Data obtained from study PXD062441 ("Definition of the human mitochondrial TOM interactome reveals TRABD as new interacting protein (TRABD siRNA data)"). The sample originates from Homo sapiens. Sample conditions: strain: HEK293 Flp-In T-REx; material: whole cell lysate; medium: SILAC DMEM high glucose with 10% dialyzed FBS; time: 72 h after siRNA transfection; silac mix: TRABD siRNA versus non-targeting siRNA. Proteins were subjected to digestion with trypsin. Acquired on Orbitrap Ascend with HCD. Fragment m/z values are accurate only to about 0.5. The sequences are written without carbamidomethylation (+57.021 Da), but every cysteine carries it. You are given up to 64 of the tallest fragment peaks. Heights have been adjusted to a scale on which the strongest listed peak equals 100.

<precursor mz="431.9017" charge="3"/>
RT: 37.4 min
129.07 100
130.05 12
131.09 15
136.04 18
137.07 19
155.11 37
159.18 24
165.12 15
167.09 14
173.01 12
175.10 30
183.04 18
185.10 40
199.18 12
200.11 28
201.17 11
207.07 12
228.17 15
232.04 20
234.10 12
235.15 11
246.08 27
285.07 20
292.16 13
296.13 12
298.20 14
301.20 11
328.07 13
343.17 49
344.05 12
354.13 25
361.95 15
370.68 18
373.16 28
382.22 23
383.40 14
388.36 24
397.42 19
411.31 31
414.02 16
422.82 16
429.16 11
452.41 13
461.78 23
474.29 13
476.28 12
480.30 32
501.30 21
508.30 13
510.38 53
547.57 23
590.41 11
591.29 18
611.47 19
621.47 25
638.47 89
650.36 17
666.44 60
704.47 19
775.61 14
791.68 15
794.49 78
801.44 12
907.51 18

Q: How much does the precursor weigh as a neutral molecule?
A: 1292.683 Da, where the mass equals 3 times (m/z − 1.00728).

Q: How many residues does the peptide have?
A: Length: 11 residues.

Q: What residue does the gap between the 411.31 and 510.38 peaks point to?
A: A residue mass of 99.07, that of valine (V), matches the observed gap of 99.07.

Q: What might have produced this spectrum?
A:
1) QAGDFHQVIIR[+10.0083] (0.99)

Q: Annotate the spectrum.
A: b3++ at 129.07, y1-H2O at 167.09, b2-NH3 at 183.04, y1 at 185.10, b2 at 200.11, y2 at 298.20, b4-H2O at 354.13, y6++ at 388.36, y3 at 411.31, y7++ at 461.78, y4 at 510.38, y5 at 638.47